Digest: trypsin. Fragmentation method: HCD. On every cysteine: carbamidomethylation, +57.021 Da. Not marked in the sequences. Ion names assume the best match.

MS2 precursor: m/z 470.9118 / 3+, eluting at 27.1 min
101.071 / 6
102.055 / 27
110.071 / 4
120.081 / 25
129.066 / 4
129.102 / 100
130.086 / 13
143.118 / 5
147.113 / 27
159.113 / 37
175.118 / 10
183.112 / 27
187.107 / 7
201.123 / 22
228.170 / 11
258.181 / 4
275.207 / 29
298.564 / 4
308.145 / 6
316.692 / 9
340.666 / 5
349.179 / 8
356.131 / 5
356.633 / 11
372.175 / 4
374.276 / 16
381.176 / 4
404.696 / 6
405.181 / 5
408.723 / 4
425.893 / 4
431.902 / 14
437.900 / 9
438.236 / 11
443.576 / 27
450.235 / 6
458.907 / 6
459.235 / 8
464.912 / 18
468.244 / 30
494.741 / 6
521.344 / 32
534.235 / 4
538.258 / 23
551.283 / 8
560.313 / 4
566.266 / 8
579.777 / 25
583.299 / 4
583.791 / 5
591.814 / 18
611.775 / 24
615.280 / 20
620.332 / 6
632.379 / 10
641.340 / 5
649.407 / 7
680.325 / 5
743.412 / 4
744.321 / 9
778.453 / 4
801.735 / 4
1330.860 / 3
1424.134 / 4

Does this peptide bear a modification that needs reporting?
Yes. Reportable: oxidation on M5.

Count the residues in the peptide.
It contains 11 residues.

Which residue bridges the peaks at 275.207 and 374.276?
Peak-to-peak difference 99.069; matches valine (V), residue mass 99.068.

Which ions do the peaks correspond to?
  147.11 y1
  275.21 y2
  374.28 y3
  521.34 y4
  649.41 y5
  778.45 y6
  591.81 y9++
  641.34 y10++
  129.10 y1-H2O
  130.09 y1-NH3
  258.18 y2-NH3
  632.38 y5-NH3
  316.69 y5-NH3++
  583.30 y9-NH3++
  468.24 b4-H2O
  615.28 b5-H2O
  308.15 b5-H2O++
  744.32 b6-H2O
  102.06 a1
  201.12 a2
  464.91 precursor-H2O+++
  228.17 int(VK)
  405.18 int(KEM(ox))
  101.07 imm. Q
  120.08 imm. F

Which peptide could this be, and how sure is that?
EVKEM(ox)EQFVKK
Match confidence: 90%